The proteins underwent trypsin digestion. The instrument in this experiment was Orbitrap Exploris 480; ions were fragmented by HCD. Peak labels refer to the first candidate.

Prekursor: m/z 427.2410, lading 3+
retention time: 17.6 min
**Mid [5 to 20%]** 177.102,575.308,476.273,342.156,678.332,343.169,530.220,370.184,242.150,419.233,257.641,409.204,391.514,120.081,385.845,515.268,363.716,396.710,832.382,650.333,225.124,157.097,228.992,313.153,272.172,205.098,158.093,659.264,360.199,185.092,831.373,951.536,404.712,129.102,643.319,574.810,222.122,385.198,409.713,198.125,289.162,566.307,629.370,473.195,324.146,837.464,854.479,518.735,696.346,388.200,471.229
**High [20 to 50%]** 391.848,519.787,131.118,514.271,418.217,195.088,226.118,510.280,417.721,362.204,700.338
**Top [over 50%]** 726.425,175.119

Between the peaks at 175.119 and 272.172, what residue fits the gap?
Observed difference: 97.053. Matching residue: proline (P). Residue mass: 97.053.

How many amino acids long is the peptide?
Residue count: 11.

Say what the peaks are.
175.119: y1, 272.172: y2, 629.370: y5, 726.425: y6, 363.716: y6^2, 854.479: y7, 951.536: y8, 476.273: y8^2, 519.787: y9^2, 242.150: b2, 158.093: y1-NH3, 837.464: y7-NH3, 419.233: y7-NH3^2, 574.810: y10-H2O^2, 575.308: y10-NH3^2, 225.124: b2-NH3, 409.204: b4-NH3, 313.153: internal QSP

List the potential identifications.
  LQSPQPTKQPR, confident, 99%

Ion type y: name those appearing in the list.
y1, y2, y5, y6, y7, y8 and y9.